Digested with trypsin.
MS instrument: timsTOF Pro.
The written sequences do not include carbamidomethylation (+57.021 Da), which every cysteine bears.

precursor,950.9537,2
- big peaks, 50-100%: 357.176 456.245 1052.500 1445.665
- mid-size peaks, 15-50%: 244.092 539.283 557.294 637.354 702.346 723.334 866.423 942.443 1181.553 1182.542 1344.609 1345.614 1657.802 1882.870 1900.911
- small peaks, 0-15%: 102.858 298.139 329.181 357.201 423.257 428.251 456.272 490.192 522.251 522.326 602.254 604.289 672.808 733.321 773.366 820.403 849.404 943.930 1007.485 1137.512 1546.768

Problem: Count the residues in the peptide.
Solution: Number of residues: 15.

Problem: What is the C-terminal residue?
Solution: The residue is lysine (K).

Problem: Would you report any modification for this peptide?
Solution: No reportable modification.

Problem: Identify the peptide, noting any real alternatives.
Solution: NELVTYEWNDDVLYK
Estimated confidence: 0.99

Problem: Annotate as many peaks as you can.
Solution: 423.257 y3; 522.326 y4; 637.354 y5; 866.423 y7; 1052.500 y8; 1181.553 y9; 1344.609 y10; 672.808 y10++; 1445.665 y11; 723.334 y11++; 1657.802 y13; 244.092 b2; 357.176 b3; 456.245 b4; 557.294 b5; 849.404 b7; 820.403 y13-H2O++; 539.283 b5-H2O; 702.346 b6-H2O; 329.181 a3; 428.251 a4; 942.443 p-NH3++

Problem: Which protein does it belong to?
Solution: Chitinase, acidic.3 (A0A8C1J9J3, Cyprinus carpio), residues 64 to 78; number of other genes with the same peptide: 26.

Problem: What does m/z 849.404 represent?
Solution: m/z 849.404 = b7; the first 7 residues (NELVTYE), charge 1+.

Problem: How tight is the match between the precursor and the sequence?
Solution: The theoretical value, m/z 950.9518, yields a relative error of +2.0 ppm.